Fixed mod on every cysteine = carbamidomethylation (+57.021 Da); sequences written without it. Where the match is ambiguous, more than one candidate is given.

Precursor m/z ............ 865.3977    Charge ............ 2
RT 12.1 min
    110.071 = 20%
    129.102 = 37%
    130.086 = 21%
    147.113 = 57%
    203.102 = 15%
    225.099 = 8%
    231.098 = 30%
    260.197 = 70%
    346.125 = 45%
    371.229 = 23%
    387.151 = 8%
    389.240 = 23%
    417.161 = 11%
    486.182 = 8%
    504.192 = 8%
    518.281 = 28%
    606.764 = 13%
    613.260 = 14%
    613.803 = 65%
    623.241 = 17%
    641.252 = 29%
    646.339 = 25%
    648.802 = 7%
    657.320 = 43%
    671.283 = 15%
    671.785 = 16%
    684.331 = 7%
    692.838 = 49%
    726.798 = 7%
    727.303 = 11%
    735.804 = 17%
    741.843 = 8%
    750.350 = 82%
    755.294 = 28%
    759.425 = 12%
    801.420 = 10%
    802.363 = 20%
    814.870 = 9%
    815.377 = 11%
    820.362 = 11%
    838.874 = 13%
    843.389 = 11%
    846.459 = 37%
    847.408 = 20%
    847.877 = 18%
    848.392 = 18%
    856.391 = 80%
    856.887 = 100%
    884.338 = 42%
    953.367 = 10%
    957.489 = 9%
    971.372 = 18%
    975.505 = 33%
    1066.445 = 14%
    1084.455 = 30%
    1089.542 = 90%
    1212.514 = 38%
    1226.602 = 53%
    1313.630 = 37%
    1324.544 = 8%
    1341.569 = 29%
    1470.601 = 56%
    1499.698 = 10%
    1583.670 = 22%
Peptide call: TEDASHNESLQEELK, 99%
Modified residues: none
Formula: C70H112N20O31
Monoisotopic mass: 1728.7802 Da
Intensity explained: 90%
Bonds covered: 14 of 14
Precursor neutral mass: 1728.781 Da
Order not fixed by the main ion series: none
Matched peaks:
110.071 immonium H
129.102 y1-18
130.086 y1-17
147.113 y1
203.102 a2
225.099 internal SH
231.098 b2
260.197 y2
346.125 b3
371.229 y3-18
387.151 internal QEE
389.240 y3
417.161 b4
504.192 b5
518.281 y4
606.764 b11^2
613.260 a6
613.803 y10^2
623.241 b6-18
641.252 b6
646.339 y5
648.802 y11-17^2
657.320 y11^2
671.283 b12^2
671.785 b12^2+i
684.331 y12-17^2
692.838 y12^2
726.798 b13-18^2
727.303 a7
735.804 b13^2
741.843 y13-17^2
750.350 y13^2
755.294 b7
759.425 y6
814.870 y14^2
815.377 y14^2+i
846.459 y7
856.391 precursor-18^2
856.887 precursor-17^2
884.338 b8
953.367 b9-18
957.489 y8-18
971.372 b9
975.505 y8
1066.445 b10-18
1084.455 b10
1089.542 y9
1212.514 b11
1226.602 y10
1313.630 y11
1470.601 b13
1499.698 y13
1583.670 b14

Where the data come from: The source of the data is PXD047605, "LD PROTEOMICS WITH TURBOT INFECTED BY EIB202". The origin of the sample is Scophthalmus maximus. Experimental condition: material: liver lipid droplets; time: 48 hours post-injection; treatment: PBS injection (control). enzyme=trypsin. Recorded with HCD fragmentation (instrument: Q Exactive HF).